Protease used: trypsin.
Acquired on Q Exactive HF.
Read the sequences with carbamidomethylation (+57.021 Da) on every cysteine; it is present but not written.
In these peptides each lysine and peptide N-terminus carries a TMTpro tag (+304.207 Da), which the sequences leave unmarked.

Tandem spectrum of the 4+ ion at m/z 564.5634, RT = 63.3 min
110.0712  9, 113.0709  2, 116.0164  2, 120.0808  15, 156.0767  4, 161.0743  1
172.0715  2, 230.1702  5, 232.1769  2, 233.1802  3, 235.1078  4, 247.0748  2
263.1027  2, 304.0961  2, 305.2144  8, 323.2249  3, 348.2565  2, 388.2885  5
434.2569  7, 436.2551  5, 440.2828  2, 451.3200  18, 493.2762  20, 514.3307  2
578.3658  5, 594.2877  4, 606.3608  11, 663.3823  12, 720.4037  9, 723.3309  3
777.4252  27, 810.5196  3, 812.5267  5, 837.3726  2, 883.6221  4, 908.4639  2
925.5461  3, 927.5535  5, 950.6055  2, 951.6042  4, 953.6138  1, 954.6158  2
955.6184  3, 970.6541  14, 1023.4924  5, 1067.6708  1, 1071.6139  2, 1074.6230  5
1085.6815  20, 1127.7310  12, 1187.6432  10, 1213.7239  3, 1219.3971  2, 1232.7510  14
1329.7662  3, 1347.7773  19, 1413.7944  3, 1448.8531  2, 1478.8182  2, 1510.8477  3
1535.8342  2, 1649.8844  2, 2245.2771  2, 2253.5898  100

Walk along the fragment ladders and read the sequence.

Precursor (4+) at m/z 564.5634: neutral mass 2254.224 Da.

For the y series, read from the C-terminus and start from water plus a proton (19.018):
y1 451.3200: +432.3022 = K(+304.21)
y2 883.6221: +432.3021 = K(+304.21)
y3 970.6541: +87.0320 = S
y4 1085.6815: +115.0274 = D
y5 1232.7510: +147.0695 = F
y6 1347.7773: +115.0263 = D
y7 1478.8182: +131.0409 = M
y8 1535.8342: +57.0160 = G
y? 1649.8844: +114.0502 = tentatively N, or G + G
Delta (MH+ - last y): 605.35 = residues left unassigned

b ions read from the N-terminal end; the starting point is a proton (1.007):
b1 436.2551: +435.2478 = M with the terminal +304.21
b2 493.2762: +57.0211 = G
b3 606.3608: +113.0846 = L/I
b4 663.3823: +57.0215 = G
b5 720.4037: +57.0214 = G
b6 777.4252: +57.0215 = G
b7 908.4639: +131.0387 = M
b8 1023.4924: +115.0285 = D

Match: MGLGGGMDFDSKK, calculated mass 2254.227 Da. The masses do not tell L from I, so that choice is not read from the ladders.

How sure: 99%
Annotated peaks:
b6 777.4252
y4 1085.6815
b2 493.2762
y6 1347.7773
y1 451.3200
immonium F 120.0808
y5 1232.7510
y3 970.6541
b4 663.3823
b3 606.3608
b5 720.4037
intact tag 305.2144
a3 578.3658
b8 1023.4924
b1 436.2551
int. DF-28 235.1078
y2 883.6221
y6-18 1329.7662
int. MD 247.0748
y7 1478.8182
b7 908.4639
y8 1535.8342
int. DF 263.1027
y10 1649.8844
int. GMD 304.0961
int. GGG 172.0715
y4-18 1067.6708